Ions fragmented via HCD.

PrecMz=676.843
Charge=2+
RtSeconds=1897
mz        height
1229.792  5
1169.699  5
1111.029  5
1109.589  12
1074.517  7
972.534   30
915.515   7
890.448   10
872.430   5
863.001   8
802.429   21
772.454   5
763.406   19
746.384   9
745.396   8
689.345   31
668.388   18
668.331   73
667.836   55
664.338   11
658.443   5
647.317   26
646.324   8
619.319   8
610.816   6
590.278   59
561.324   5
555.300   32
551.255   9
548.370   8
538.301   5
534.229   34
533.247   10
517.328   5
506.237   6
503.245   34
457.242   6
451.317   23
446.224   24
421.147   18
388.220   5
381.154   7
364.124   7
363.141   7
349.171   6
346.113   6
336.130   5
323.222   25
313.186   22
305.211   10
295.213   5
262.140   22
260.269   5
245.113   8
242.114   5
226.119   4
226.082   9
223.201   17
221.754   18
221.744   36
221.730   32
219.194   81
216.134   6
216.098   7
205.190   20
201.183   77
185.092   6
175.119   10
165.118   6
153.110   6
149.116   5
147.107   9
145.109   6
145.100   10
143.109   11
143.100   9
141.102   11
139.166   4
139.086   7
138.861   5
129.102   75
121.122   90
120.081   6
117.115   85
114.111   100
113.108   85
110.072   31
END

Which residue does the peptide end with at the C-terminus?
Aspartate (D)

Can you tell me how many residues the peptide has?
Number of residues: 13.

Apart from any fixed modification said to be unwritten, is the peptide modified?
The answer is no.

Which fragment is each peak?
mz,ion
110.072,immonium H
216.098,a2+
226.082,b2-H2O+
242.114,int(SGP)
245.113,y2-NH3+
262.140,y2+
313.186,int(PSK)
349.171,y3+
363.141,b3-H2O+
364.124,b3-NH3+
381.154,b3+
421.147,b4-NH3+
446.224,y4+
503.245,y5+
533.247,b5-H2O+
534.229,b5-NH3+
551.255,b5+
555.300,y11++
590.278,y6+
646.324,b6-H2O+
647.317,b6-NH3+
664.338,b6+
667.836,p-H2O++
668.331,p-NH3++
689.345,y7+
745.396,b7-H2O+
746.384,b7-NH3+
763.406,b7+
802.429,y8+
915.515,y9+
972.534,y10+
1074.517,b11-NH3+
1109.589,y11+

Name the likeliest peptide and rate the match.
{"QDHGLIVSGPSKD": "99%"}